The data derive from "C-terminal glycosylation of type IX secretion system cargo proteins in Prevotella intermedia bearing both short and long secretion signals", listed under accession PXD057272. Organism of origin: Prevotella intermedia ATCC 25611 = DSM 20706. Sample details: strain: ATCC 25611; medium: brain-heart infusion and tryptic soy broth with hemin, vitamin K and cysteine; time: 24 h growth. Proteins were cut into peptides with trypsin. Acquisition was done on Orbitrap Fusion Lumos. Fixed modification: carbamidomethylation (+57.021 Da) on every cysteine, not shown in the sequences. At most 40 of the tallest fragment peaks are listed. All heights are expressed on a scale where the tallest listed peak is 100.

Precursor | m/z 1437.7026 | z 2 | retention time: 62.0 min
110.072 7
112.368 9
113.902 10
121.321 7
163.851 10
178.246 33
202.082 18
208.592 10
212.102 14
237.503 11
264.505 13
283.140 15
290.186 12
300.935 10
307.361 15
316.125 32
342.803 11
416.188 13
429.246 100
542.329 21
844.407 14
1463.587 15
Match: SNNVSWTWSQLDYLYFNTLLPNAK, probability 0.60; alternatively another sequence or form, probability 0.40
Measured neutral mass: 2873.391 Da
Peak annotations: {"b2+": 202.08, "int PN": 212.10, "int PNA": 283.14, "b3+": 316.13, "y4+": 429.25, "y5+": 542.33}